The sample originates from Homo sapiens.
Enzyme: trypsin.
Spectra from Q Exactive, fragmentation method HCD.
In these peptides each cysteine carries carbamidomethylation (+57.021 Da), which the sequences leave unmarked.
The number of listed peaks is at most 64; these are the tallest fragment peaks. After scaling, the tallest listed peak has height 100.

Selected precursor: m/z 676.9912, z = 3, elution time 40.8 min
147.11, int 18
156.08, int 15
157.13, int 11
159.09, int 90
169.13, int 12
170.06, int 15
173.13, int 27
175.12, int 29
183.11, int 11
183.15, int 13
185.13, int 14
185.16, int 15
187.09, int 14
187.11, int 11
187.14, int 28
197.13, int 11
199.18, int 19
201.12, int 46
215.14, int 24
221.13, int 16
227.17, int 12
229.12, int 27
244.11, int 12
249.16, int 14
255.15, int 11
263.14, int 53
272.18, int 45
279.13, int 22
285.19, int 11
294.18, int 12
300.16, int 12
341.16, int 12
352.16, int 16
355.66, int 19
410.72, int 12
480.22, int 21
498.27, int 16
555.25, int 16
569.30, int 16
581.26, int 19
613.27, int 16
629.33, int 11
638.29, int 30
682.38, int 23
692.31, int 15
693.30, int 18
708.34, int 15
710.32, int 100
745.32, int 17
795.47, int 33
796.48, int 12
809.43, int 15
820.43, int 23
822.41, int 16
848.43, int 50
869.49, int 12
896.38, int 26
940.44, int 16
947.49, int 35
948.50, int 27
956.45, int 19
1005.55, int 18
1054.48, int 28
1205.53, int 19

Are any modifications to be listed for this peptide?
No.

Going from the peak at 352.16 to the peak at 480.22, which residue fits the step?
The two peaks differ by 128.06; this matches glutamine (Q), residue mass 128.06.

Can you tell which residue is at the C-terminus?
Histidine [H].

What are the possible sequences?
VDHQTGPIVWGEPGTNGQH (0.99)

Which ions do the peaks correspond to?
156.08 y_1; 159.09 imm. W; 187.11 a_2; 341.16 y_3; 352.16 b_3; 355.66 y_7 2+; 480.22 b_4; 555.25 internal PGTNGQ; 581.26 b_5; 613.27 y_6; 638.29 b_6; 692.31 y_7-H2O; 693.30 y_7-NH3; 710.32 y_7; 820.43 a_8; 848.43 b_8; 896.38 y_9; 947.49 b_9; 956.45 y_18-H2O 2+

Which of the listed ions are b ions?
b3, b4, b5, b6, b8 and b9.